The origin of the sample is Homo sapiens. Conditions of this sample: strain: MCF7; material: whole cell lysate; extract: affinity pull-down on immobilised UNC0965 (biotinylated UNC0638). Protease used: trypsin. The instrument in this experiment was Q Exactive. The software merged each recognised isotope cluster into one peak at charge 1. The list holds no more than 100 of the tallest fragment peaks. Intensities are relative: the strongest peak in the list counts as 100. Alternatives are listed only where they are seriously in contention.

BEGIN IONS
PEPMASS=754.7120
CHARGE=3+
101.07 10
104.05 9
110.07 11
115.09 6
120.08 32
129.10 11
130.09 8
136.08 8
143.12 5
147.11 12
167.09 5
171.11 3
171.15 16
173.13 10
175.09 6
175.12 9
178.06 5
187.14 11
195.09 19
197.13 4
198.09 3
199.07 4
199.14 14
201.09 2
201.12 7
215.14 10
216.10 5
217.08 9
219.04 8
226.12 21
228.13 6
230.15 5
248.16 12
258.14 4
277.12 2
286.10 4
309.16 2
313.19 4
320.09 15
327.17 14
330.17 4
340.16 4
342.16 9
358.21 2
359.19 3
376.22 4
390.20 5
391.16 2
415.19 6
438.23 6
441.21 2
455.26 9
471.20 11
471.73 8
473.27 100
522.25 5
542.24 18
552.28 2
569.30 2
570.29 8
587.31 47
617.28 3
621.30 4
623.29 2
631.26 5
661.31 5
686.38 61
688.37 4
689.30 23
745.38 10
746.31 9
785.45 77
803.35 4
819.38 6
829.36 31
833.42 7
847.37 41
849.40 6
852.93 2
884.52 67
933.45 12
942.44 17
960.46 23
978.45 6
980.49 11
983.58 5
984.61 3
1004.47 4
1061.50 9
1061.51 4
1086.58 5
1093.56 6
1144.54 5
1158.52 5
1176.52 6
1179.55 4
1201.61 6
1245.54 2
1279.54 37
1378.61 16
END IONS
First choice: GHFEAFGTLTDCVVVVNPQTK
Confidence: confident
Modified residues: none; Elemental formula: C101H156N26O31S; Calculated mass: 2261.1151 Da; Precursor mass error: -0.4 ppm; Intensity explained: 82%; Cleavages seen: 18 of 20; Protein: Heterogeneous nuclear ribonucleoprotein A0 (HNRNPA0, Q13151); Neutral mass: 2261.114 Da; Order not shown by the fragments: G1-H2, G7-T8
Peaks accounted for: 473.27: y4, 785.45: y7, 884.52: y8, 686.38: y6, 587.31: y5, 847.37: b8, 1279.54: b12, 120.08: imm(F), 829.36: b8-H2O, 689.30: b6, 960.46: b9, 226.12: int(PQ), 195.09: b2, 542.24: b5, 942.44: b9-H2O, 1378.61: b13, 171.15: int(VV-CO), 320.09: int(TDC), 327.17: int(PQT), 199.14: int(VV), 248.16: y2, 147.11: y1, 187.14: int(TL-CO), 110.07: imm(H), 129.10: y1-H2O, 471.20: b4, 101.07: imm(Q), 215.14: int(TL), 342.16: b3, 455.26: y4-H2O, 217.08: int(TD), 1061.50: b10, 570.29: y5-NH3, 219.04: int(DC), 130.09: y1-NH3, 471.73: b9-H2O²⁺, 819.38: a8, 1176.52: b11, 228.13: y4-H2O²⁺, 415.19: b8-H2O²⁺, 230.15: y2-H2O, 1158.52: b11-H2O, 983.58: y9, 1086.58: y10, 631.26: b12-H2O²⁺, 167.09: a2, 522.25: b10-H2O²⁺, 661.31: a6, 197.13: int(TL-H2O), 340.16: int(NPQ), 313.19: int(VVN), 199.07: int(TD-H2O), 330.17: int(LTD), 376.22: y3, 359.19: y3-NH3, 358.21: y3-H2O, 201.09: int(EA), 277.12: int(FE), 309.16: int(PQT-H2O), 441.21: int(NPQT), 569.30: y5-H2O